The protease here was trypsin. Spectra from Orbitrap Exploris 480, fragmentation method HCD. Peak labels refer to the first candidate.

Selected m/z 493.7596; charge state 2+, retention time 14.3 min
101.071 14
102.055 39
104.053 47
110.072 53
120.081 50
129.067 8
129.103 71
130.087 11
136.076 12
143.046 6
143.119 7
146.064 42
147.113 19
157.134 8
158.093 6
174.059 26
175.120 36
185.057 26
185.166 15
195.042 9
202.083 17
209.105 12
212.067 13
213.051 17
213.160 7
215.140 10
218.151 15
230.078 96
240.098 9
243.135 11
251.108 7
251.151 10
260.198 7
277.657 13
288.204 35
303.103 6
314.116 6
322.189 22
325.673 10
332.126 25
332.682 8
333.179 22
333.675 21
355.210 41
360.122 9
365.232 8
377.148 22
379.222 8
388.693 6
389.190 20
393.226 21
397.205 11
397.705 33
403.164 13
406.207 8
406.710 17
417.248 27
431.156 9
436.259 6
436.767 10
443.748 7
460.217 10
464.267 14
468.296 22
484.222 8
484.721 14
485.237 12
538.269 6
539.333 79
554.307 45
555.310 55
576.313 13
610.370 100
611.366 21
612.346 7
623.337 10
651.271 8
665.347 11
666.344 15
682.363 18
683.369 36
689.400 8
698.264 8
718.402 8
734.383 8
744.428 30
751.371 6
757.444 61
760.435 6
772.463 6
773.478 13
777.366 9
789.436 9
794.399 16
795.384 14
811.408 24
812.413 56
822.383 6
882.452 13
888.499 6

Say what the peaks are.
147.113 [y1 +K] | 218.151 [y2 +A] | 355.210 [y3 +H] | 468.296 [y4 +L] | 539.333 [y5 +A] | 610.370 [y6 +A] | 757.444 [y7 +F] | 379.222 [y7^2] | 230.078 [b2 +DN] | 377.148 [b3 +F] | 129.103 [y1-18] | 130.087 [y1-17] | 212.067 [b2-18] | 213.051 [b2-17] | 360.122 [b3-17] | 431.156 [b4-17] | 202.083 [a2] | 322.189 [internal ALH] | 393.226 [internal AALH] | 110.072 [H immonium] | 120.081 [F immonium]

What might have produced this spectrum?
DNFAALHAK [99%]
Probable co-eluting peptide: VGAAISVGASR, 2+, precursor 494.29. Ions: 175.120 [y1] | 576.313 [y6] | 689.400 [y7] | 760.435 [y8] | 888.499 [y10]